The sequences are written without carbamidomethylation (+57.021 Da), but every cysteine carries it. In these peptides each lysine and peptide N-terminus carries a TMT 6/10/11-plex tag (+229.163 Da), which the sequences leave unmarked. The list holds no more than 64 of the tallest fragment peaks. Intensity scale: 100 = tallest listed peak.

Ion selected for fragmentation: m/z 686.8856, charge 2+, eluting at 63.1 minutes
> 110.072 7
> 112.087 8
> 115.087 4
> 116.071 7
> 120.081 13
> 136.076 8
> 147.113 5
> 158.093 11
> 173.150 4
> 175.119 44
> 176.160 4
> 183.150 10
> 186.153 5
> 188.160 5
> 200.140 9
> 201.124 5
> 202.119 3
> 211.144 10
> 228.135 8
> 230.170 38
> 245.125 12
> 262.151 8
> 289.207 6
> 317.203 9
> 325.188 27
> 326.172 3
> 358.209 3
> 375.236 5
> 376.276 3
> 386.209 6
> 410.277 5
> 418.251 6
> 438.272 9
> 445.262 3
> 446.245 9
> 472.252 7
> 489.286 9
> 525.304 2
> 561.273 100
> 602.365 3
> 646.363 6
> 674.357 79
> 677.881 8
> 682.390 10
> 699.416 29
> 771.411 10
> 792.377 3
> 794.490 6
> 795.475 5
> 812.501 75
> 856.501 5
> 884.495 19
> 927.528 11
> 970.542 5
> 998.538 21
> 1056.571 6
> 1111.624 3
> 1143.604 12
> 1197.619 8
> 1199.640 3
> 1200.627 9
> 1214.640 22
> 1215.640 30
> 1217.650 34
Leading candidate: SEDLPLNISR (low, 50%); alternatively SEDIPLNLSR (low, 50%)
These differ only by I and L, which have the same mass.
Annotation, assuming the first:
immonium R-NH3	112.09
y1-NH3	158.09
y1	175.12
LP-CO internal	183.15
LN-CO internal	200.14
IS internal	201.12
LP internal	211.14
LN internal	228.14
tag ion	230.17
y2-NH3	245.13
y2	262.15
a1	289.21
b1	317.20
PLN internal	325.19
DLP internal	326.17
y3-NH3	358.21
y3	375.24
a2	418.25
LPLN internal	438.27
b2	446.25
y4-NH3	472.25
PLNIS internal	525.30
b3	561.27
y5	602.37
a4	646.36
b4	674.36
prec-H2O^2	677.88
y6-NH3	682.39
y6	699.42
b5	771.41
y7-H2O	794.49
y7-NH3	795.48
y7	812.50
a6	856.50
b6	884.50
y8	927.53
a7	970.54
b7	998.54
y9	1056.57
b8	1111.62

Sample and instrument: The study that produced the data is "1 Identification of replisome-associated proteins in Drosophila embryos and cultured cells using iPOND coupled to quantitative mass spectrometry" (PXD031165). The sample comes from Drosophila melanogaster. Proteins were digested with trypsin. Fragment ions were generated by HCD.